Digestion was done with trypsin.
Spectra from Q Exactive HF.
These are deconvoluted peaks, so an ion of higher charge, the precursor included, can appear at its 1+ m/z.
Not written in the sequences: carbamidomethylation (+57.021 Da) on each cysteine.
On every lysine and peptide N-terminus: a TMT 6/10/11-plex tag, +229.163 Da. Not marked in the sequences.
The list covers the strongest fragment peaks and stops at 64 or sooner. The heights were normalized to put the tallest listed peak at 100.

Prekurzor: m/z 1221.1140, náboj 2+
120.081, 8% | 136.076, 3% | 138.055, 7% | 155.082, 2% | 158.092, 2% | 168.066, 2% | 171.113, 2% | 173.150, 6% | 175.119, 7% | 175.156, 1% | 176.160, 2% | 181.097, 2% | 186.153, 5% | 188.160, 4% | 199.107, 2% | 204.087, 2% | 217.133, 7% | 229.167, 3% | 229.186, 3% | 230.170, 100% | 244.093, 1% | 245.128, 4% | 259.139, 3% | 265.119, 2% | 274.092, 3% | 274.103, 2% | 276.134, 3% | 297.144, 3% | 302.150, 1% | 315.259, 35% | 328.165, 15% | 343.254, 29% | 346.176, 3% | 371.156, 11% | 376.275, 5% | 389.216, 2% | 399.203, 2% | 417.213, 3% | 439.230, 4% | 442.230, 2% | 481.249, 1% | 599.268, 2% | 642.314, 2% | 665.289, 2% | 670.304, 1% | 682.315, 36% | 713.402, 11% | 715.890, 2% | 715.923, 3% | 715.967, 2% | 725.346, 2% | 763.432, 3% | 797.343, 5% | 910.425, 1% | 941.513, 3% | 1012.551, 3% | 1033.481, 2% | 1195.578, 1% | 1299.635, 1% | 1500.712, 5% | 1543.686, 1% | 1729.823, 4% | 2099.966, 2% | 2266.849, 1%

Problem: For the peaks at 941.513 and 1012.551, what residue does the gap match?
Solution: Spacing 71.038 -> alanine (A), residue mass 71.037.

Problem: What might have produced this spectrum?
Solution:
1. LPTGDVEAMFQLLDNEYTR (very high, 99%)

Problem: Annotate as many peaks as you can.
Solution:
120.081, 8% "imm. F" | 136.076, 3% "imm. Y" | 138.055, 7% "unknown" | 155.082, 2% "unknown" | 158.092, 2% "y1-NH3" | 168.066, 2% "unknown" | 171.113, 2% "unknown" | 173.150, 6% "unknown" | 175.119, 7% "y1" | 175.156, 1% "unknown" | 176.160, 2% "unknown" | 181.097, 2% "unknown" | 186.153, 5% "unknown" | 188.160, 4% "unknown" | 199.107, 2% "unknown" | 204.087, 2% "unknown" | 217.133, 7% "unknown" | 229.167, 3% "unknown" | 229.186, 3% "unknown" | 230.170, 100% "intact tag" | 244.093, 1% "unknown" | 245.128, 4% "unknown" | 259.139, 3% "y2-NH3" | 265.119, 2% "unknown" | 274.092, 3% "unknown" | 274.103, 2% "int TGD" | 276.134, 3% "unknown" | 297.144, 3% "unknown" | 302.150, 1% "unknown" | 315.259, 35% "a1" | 328.165, 15% "unknown" | 343.254, 29% "b1" | 346.176, 3% "unknown" | 371.156, 11% "int PTGD" | 376.275, 5% "unknown" | 389.216, 2% "int FQL" | 399.203, 2% "unknown" | 417.213, 3% "unknown" | 439.230, 4% "y3" | 442.230, 2% "unknown" | 481.249, 1% "unknown" | 599.268, 2% "int PTGDVE" | 642.314, 2% "unknown" | 665.289, 2% "y5-NH3" | 670.304, 1% "unknown" | 682.315, 36% "y5" | 713.402, 11% "b5" | 715.890, 2% "unknown" | 715.923, 3% "unknown" | 715.967, 2% "unknown" | 725.346, 2% "unknown" | 763.432, 3% "unknown" | 797.343, 5% "y6" | 910.425, 1% "y7" | 941.513, 3% "b7" | 1012.551, 3% "b8" | 1033.481, 2% "unknown" | 1195.578, 1% "unknown" | 1299.635, 1% "unknown" | 1500.712, 5% "y12" | 1543.686, 1% "unknown" | 1729.823, 4% "unknown" | 2099.966, 2% "unknown" | 2266.849, 1% "unknown"